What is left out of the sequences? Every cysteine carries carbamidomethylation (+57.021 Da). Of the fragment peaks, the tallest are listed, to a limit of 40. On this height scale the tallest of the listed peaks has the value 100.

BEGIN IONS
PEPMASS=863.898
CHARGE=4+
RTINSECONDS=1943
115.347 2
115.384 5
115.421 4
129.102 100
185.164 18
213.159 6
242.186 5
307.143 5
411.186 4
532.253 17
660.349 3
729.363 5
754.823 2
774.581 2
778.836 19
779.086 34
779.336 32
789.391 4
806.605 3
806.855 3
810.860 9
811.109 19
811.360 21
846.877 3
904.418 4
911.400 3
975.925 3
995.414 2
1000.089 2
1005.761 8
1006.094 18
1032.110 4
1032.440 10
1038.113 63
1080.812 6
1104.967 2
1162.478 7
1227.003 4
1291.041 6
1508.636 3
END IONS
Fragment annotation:
mz,ion
307.143,y2 +CK
532.253,y4 +PQ
660.349,y5 +K
789.391,y6 +E
904.418,y7 +D
1005.761,y24^3
1038.113,y25^3 +P
778.836,y25^4
1080.812,y26^3 +K
810.860,y26^4
213.159,b2 +VI
129.102,y1-H2O
185.164,a2
411.186,int(PPTD)
779.086,y25^4 iso1
779.336,y25^4 iso2
811.109,y26^4 iso1
811.360,y26^4 iso2
1006.094,y24^3 iso1
Sequence: VIKPPTDEQQQRPQEEEEEEEDEKPQCK, probability 0.90
Elemental formula: C142H226N40O58S | Explained intensity: 83% | Bonds covered: 8 of 27 | Protein match: Glycinin G1 (GY1, P04776) | Stretches of unproven order: V1-I2, P5-E21, P25-Q26, C27-K28

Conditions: Sample details: organism: Glycine max; material: soybean protein isolate; extract: alkaline extraction, acid precipitation, soluble at pH 7.2, ultrafiltration 3 kDa. Digestion protease: trypsin. The spectra come from Orbitrap Exploris 480, and fragmentation was by HCD.